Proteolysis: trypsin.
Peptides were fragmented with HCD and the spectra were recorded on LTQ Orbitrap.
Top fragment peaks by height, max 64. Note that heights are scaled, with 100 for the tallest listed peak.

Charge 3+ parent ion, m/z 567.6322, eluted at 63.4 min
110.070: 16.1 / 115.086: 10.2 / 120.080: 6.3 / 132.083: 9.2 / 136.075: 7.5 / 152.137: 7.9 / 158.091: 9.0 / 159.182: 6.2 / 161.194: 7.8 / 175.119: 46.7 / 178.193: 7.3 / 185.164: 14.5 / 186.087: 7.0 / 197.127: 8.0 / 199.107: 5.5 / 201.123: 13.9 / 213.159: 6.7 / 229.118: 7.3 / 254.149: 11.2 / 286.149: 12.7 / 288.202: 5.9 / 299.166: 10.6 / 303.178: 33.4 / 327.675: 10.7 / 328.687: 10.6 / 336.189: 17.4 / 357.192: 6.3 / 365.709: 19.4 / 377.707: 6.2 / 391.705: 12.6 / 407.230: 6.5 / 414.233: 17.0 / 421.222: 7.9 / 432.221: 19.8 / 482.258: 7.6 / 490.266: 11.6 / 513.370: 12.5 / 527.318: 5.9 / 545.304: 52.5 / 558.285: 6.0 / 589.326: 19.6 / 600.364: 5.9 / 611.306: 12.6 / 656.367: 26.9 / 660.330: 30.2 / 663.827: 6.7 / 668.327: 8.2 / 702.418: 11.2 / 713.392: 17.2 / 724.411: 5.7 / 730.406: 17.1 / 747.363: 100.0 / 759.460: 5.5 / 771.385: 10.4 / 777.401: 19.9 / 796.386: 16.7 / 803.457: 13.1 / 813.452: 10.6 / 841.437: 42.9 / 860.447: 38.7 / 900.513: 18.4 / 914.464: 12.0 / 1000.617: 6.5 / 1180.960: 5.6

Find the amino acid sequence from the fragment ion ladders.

For the precursor at m/z 567.6322 in charge state 3+, the neutral mass is 1699.875 Da.

y ions: C-terminus first, starting mass water plus a proton (19.018):
y1 175.119: +156.101 = R
y2 303.178: +128.059 = Q
y3 432.221: +129.043 = E
y4 545.304: +113.083 = L/I
y5 660.330: +115.026 = D
y6 747.363: +87.033 = S
y7 860.447: +113.084 = L/I
Between the last y ion and the whole peptide (MH+): 840.44 = residues not identified by this step

The b series is read from the N-terminus and starts from a proton (1.007):
b ion 414.233: +413.226 = residues not identified by this step
b ion 527.318: +113.085 = L/I
b ion 656.367: +129.049 = E
b ion 713.392: +57.025 = G
b ion 841.437: +128.045 = Q

These steps get as far as <413.226>LEGQLSDLEQR, leaving the gaps open. Each L may be isoleucine.

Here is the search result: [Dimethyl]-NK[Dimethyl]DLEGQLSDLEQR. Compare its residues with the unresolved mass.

413.226: [Dimethyl]-NK[Dimethyl]D, 413.227 by calculation
Whole peptide: calculated 1699.874 Da, measured 1699.875.

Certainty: 90%
Annotated peaks:
115.09 → a1
158.09 → y1-NH3
175.12 → y1
186.09 → int(GQ)
199.11 → b3-NH3²⁺
201.12 → int(LS)
229.12 → int(DL)
286.15 → y2-NH3
303.18 → y2
328.69 → b5²⁺
357.19 → b6²⁺
414.23 → b3
421.22 → b7²⁺
432.22 → y3
527.32 → b4
545.30 → y4
656.37 → b5
660.33 → y5
713.39 → b6
747.36 → y6
771.39 → y13-NH3²⁺
841.44 → b7
860.45 → y7